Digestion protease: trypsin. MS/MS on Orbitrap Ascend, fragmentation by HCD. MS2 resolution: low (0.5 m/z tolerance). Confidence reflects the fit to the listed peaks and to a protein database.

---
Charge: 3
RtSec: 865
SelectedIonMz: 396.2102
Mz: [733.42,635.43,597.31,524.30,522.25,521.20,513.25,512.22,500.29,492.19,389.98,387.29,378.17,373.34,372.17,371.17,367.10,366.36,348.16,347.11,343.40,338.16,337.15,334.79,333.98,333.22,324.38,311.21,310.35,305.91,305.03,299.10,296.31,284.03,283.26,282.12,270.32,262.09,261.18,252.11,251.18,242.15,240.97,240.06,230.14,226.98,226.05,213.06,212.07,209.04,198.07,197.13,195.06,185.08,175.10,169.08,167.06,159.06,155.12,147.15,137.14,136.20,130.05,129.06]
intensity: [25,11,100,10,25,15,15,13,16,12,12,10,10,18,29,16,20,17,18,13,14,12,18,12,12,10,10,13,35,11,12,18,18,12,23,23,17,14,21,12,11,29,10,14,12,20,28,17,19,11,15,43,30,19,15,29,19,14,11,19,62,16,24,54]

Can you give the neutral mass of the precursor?
Neutral mass: 1185.609 Da; formula: (m/z − 1.00728) × 3.

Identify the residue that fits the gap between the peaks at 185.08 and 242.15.
gap=57.07; residue=glycine (G); residue mass=57.02

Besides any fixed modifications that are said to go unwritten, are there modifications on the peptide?
Yes, namely a heavy SILAC label on K5 and a heavy SILAC label on R10.

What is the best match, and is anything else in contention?
QEPVK(+8)PEEGR(+10) (99%)

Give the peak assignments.
185.08 y1 +R(+10); 242.15 y2 +G; 371.17 y3 +E; 500.29 y4 +E; 597.31 y5 +P; 299.10 y5^2+; 733.42 y6 +K(+8); 337.15 b3-H2O; 230.14 a2

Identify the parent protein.
Transforming protein RhoA (RHOA, P61586), residues 136 to 145.